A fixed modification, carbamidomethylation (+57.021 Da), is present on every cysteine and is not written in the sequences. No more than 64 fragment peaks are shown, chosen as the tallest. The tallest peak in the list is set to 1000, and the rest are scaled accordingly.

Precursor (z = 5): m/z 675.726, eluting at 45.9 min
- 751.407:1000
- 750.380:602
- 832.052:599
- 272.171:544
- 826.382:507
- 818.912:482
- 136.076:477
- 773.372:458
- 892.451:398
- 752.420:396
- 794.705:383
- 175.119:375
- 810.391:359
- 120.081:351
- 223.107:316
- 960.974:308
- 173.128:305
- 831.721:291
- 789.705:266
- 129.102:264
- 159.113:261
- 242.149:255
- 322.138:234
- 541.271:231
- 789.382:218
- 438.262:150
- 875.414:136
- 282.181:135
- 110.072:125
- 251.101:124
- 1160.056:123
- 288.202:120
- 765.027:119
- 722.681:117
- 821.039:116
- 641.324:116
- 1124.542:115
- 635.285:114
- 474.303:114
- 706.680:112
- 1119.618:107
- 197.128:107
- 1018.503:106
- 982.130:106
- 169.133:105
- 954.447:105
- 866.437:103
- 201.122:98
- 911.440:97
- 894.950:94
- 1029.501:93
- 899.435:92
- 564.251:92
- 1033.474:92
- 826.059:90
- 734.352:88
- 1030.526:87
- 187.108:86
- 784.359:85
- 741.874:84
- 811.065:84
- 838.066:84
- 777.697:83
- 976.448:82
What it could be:
- VSIMSYALQAEM[+15.9949]NHFHSNRIYDYNSVIR | 0.60
- VSIM[+15.9949]SYALQAEMNHFHSNRIYDYNSVIR | 0.25
The doubt is over which residue is modified.
Source protein: Sorting nexin-9 (SNX9, Q9Y5X1)
Peak annotations, taking the likeliest candidate: 110.072 -> H immonium; 120.081 -> F immonium; 136.076 -> Y immonium; 159.113 -> a2; 173.128 -> int(SI-CO); 175.119 -> y1; 187.108 -> b2; 201.122 -> int(SI); 223.107 -> int(SY-CO); 242.149 -> int(LQ); 251.101 -> int(SY); 282.181 -> b3-H2O; 288.202 -> y2; 322.138 -> int(SYA); 474.303 -> y4; 641.324 -> y10-NH3 2+; 734.352 -> b7-H2O; 741.874 -> y12-NH3 2+; 750.380 -> y12 2+; 751.407 -> y6; 794.705 -> y19 3+; 810.391 -> y13-NH3 2+; 818.912 -> y13 2+; 866.437 -> y7; 875.414 -> b22 3+; 892.451 -> y14 2+; 960.974 -> y15 2+; 982.130 -> y24 3+; 1029.501 -> y8

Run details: The sample was taken from Homo sapiens. The peptides come from proteins digested with trypsin. Fragmentation was carried out by HCD.